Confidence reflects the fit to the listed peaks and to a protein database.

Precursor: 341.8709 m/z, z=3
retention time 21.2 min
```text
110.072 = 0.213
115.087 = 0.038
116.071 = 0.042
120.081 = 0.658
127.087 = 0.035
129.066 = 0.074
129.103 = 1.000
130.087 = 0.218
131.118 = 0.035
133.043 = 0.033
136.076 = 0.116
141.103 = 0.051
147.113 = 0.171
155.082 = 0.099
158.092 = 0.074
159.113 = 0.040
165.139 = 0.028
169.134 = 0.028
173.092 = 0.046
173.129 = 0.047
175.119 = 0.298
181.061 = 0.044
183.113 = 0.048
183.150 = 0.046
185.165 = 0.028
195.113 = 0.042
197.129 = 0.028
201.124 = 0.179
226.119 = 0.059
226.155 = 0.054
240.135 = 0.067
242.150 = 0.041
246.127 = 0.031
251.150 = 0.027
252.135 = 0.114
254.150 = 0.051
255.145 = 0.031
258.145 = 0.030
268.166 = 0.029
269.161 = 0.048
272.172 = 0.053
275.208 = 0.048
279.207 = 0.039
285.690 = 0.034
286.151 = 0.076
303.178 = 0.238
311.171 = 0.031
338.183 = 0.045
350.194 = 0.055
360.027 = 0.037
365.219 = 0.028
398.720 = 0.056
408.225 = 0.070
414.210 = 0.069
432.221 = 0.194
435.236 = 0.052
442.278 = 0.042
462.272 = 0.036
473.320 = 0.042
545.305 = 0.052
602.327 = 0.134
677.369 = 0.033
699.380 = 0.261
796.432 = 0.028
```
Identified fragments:
| m/z | ion |
|---|---|
| 175.119 | y1 +R |
| 303.178 | y2 +Q |
| 432.221 | y3 +E |
| 545.305 | y4 +L |
| 602.327 | y5 +G |
| 699.380 | y6 +P |
| 350.194 | y6++ |
| 796.432 | y7 +P |
| 398.720 | y7++ |
| 158.092 | y1-NH3 |
| 286.151 | y2-NH3 |
| 414.210 | y3-H2O |
| 462.272 | b5-NH3 |
| 252.135 | PPG internal |
| 268.166 | PGL internal |
| 365.219 | PPGL internal |
Suggested sequence: VKPPGLEQR
Certainty: near certain, 99%
Modified residues: none; Monoisotopic mass: 1022.5873 Da; Matched intensity: 29%; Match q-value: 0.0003; Protein: Nuclear protein MDM1 (Mdm1, Q9D067); Residues: 543-551; Protein's organism: Mus musculus; Residues the ladder does not order: V1-K2

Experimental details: Organism: Mus musculus. Sample conditions: strain: C57BL/6J; material: isolated lung alveolar type 2 cells; genotype: Sftpc I73T knock-in (I73T/CreERT). The proteins had been digested by trypsin. Tandem mass spectra were obtained on Q Exactive HF by means of HCD fragmentation.